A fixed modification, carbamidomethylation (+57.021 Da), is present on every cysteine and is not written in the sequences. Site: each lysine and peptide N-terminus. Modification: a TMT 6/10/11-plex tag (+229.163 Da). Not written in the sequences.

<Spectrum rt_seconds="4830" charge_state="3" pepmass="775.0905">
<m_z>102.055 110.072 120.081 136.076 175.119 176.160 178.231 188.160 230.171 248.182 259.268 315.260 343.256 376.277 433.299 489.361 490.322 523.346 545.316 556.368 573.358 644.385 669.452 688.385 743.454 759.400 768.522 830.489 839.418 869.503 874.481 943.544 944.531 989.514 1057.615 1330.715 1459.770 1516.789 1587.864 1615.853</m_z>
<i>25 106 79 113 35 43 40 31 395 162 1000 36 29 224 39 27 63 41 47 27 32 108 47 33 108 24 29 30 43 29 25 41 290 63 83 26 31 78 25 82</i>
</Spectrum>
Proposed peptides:
  N[Deamidated]LSVVSGGIVIDVSDM[Oxidation]NK at M+1 | probable, 85%
Modifications: deamidation on N1 and oxidation on M16
Matched intensity: 41%
Bonds covered: 9 of 17
Residues the ladder does not order: N1-S3, V10-V13, S14-M16
Peak annotations: {"230.171": "cleaved tag", "944.531": "b8", "376.277": "y1", "743.454": "b5", "644.385": "b4", "1057.615": "b9", "989.514": "y7-CH4SO", "490.322": "y2", "545.316": "b3", "839.418": "y5", "688.385": "y4-CH4SO", "573.358": "y3-CH4SO", "830.489": "b6", "869.503": "b7-H2O"}

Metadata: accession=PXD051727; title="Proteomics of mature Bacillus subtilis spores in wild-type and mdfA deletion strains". The biological source of the sample is Bacillus subtilis PY79. Protein cleavage by trypsin. The peptides were measured on Orbitrap Fusion.